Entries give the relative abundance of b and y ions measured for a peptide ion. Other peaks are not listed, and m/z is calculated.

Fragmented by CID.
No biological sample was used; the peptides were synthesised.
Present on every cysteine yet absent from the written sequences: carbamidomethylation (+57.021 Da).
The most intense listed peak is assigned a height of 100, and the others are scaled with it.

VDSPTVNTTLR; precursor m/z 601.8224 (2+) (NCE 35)
175.12 2 y(1)
215.10 8 b(2)
288.20 4 y(2)
302.13 11 b(3)
352.21 1 y(6)++
389.25 6 y(3)
399.19 1 b(4)
402.73 1 y(7)++
451.26 50 y(8)++
490.30 9 y(4)
494.77 100 y(9)++
500.24 2 b(5)
552.29 2 y(10)++
703.41 7 y(6)
713.35 3 b(7)
804.46 8 y(7)
814.39 2 b(8)
901.51 35 y(8)
915.44 1 b(9)
988.54 20 y(9)
1028.53 3 b(10)
1103.57 2 y(10)

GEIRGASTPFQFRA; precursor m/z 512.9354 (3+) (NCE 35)
187.07 2 b(2)
197.12 1 y(3)++
246.16 2 y(2)
257.14 1 b(5)++
261.15 2 y(4)++
292.66 1 b(6)++
300.16 2 b(3)
334.68 1 y(5)++
336.18 1 b(7)++
383.21 100 y(6)++
386.70 11 b(8)++
393.22 14 y(3)
433.73 12 y(7)++
435.23 8 b(9)++
456.26 16 b(4)
477.25 14 y(8)++
512.76 1 y(9)++
513.28 1 b(5)
521.28 17 y(4)
541.27 1 y(10)++
572.79 14 b(11)++
584.32 4 b(6)
619.33 2 y(11)++
646.33 3 b(12)++
668.35 10 y(5)
671.35 5 b(7)
724.38 7 b(13)++
740.39 1 y(13)++
765.40 28 y(6)
772.39 49 b(8)
866.45 1 y(7)
869.45 1 b(9)
953.48 1 y(8)
1016.52 1 b(10)
1144.57 1 b(11)

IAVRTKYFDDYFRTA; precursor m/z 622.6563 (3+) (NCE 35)
185.13 4 b(2)
191.10 1 y(2)
271.18 1 b(5)++
284.20 5 b(3)
329.17 2 y(5)++
335.22 2 b(6)++
347.20 11 y(3)
416.76 33 b(7)++
440.30 10 b(4)
444.20 3 y(7)++
490.29 29 b(8)++
494.27 46 y(4)
517.73 7 y(8)++
541.35 12 b(5)
547.80 78 b(9)++
599.26 53 y(9)++
605.32 78 b(10)++
657.34 88 y(5)
663.31 5 y(10)++
669.44 54 b(6)
686.85 12 b(11)++
713.84 5 y(11)++
760.38 6 b(12)++
772.36 100 y(6)
791.89 7 y(12)++
832.50 36 b(7)
838.43 5 b(13)++
841.42 65 y(13)++
876.94 69 y(14)++
887.39 77 y(7)
979.57 4 b(8)
1034.46 28 y(8)
1094.60 2 b(9)
1197.52 5 y(9)
1209.63 1 b(10)
1325.62 1 y(10)
1426.66 1 y(11)

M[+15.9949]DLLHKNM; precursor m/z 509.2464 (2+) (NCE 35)
150.06 12 y(1)
263.07 20 b(2)
264.10 45 y(2)
265.13 37 y(4)++
376.15 25 b(3)
377.70 50 b(6)++
378.22 31 y(6)++
392.20 29 y(3)
435.73 89 y(7)++
489.24 38 b(4)
529.26 11 y(4)
626.30 57 b(5)
642.34 10 y(5)
754.39 50 b(6)
755.42 100 y(6)
868.43 29 b(7)
870.45 65 y(7)

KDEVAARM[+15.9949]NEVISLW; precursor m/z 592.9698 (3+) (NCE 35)
187.09 1 b(3)++
205.10 17 y(1)
244.13 1 b(2)
272.14 1 b(5)++
318.18 4 y(2)
373.17 1 b(3)
385.71 1 b(7)++
405.21 5 y(3)
459.23 1 b(8)++
472.24 1 b(4)
518.30 3 y(4)
543.28 1 b(5)
580.77 3 b(10)++
614.31 1 b(6)
617.37 1 y(5)
630.31 6 b(11)++
653.33 1 y(11)++
686.85 24 b(12)++
702.87 1 y(12)++
730.36 12 b(13)++
746.41 1 y(6)
767.39 2 y(13)++
770.42 2 b(7)
786.91 100 b(14)++
824.90 1 y(14)++
860.45 1 y(7)
917.45 1 b(8)
1007.49 1 y(8)
1031.49 1 b(9)
1160.54 1 b(10)
1163.59 1 y(9)
1259.60 1 b(11)
1372.69 1 b(12)